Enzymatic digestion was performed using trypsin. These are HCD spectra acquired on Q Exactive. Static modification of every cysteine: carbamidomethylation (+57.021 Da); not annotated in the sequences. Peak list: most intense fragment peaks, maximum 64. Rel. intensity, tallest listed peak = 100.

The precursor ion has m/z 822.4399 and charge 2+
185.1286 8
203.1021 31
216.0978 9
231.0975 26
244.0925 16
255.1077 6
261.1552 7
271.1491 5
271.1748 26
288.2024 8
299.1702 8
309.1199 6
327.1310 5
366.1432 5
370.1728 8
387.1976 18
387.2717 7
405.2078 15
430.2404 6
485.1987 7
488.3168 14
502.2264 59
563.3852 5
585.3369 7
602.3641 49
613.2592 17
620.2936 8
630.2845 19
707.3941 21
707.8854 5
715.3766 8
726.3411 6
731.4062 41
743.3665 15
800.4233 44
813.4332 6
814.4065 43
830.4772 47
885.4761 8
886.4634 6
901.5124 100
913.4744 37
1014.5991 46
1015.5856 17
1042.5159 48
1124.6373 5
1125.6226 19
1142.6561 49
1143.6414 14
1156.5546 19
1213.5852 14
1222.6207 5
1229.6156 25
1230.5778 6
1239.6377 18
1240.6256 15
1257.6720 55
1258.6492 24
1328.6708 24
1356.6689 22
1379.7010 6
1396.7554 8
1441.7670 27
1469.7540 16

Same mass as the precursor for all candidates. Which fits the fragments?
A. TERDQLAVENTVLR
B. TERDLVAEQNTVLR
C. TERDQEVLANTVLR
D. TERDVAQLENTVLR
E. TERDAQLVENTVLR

Option A.

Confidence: secure
Matched peaks:
* 185.13 = internal LA
* 203.10 = a2
* 216.10 = internal NT
* 231.10 = b2
* 244.09 = internal DQ
* 271.17 = y2-NH3
* 288.20 = y2
* 370.17 = b3-NH3
* 387.20 = b3
* 387.27 = y3
* 485.20 = b4-NH3
* 488.32 = y4
* 502.23 = b4
* 585.34 = y5-NH3
* 602.36 = y5
* 613.26 = b5-NH3
* 620.29 = b11-H2O^2
* 630.28 = b5
* 707.39 = y12^2
* 715.38 = a6
* 726.34 = b6-NH3
* 731.41 = y6
* 743.37 = b6
* 813.43 = precursor-H2O^2
* 814.41 = b7
* 830.48 = y7
* 885.48 = a8
* 901.51 = y8
* 913.47 = b8
* 1014.60 = y9
* 1042.52 = b9
* 1124.64 = y10-H2O
* 1125.62 = y10-NH3
* 1142.66 = y10
* 1156.55 = b10
* 1257.67 = y11
* 1356.67 = b12
* 1396.76 = y12-NH3
* 1441.77 = a13
* 1469.75 = b13